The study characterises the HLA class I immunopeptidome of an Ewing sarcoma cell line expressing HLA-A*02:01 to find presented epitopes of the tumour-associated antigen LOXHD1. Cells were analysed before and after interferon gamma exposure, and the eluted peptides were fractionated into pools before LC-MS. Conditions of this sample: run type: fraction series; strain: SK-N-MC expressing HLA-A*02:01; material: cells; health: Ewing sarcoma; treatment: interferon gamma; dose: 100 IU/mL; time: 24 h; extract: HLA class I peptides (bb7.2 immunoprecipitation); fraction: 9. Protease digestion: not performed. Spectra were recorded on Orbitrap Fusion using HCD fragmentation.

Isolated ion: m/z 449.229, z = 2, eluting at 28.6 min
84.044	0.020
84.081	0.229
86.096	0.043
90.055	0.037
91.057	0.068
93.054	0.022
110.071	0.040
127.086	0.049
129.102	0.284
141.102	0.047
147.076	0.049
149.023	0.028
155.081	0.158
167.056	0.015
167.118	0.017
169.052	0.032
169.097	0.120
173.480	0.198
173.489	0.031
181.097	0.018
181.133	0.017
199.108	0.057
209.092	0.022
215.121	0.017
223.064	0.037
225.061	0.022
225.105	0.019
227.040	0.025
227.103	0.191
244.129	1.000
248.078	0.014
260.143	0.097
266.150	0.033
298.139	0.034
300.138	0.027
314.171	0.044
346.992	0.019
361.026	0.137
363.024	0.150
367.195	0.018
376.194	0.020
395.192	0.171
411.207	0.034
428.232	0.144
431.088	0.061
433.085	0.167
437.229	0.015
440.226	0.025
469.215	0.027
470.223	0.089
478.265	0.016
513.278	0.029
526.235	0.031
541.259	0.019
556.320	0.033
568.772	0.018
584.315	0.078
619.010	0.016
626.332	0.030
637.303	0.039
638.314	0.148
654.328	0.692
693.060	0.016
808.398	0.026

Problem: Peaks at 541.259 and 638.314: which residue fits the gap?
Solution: The gap amounts to 97.055; the matching residue is proline (P) at residue mass 97.053.

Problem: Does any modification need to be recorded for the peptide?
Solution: No, nothing to report.

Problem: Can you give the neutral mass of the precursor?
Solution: Take the m/z, subtract 1.00728, multiply what remains by 2, and you get 896.443 Da.

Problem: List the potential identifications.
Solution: KMPAPEPGA
Reliability: confident, 99%

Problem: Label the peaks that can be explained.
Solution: 84.044: imm E-H2O, 84.081: imm K-NH3, 90.055: y(1), 127.086: int(PG-CO), 141.102: int(PA-CO), 147.076: y(2), 155.081: int(PG), 169.097: int(PA), 199.108: int(PE-CO), 209.092: int(PE-H2O), 227.103: int(PE), 244.129: y(3), 260.143: b(2), 266.150: int(PAP), 298.139: int(APE), 300.138: int(MPA), 376.194: b(7)(2+), 395.192: int(PAPE), 411.207: b(4)-NH3, 428.232: b(4), 440.226: parent-H2O(2+), 470.223: y(5), 541.259: y(6), 626.332: a(6), 637.303: b(6)-NH3, 638.314: y(7), 654.328: b(6), 808.398: b(8)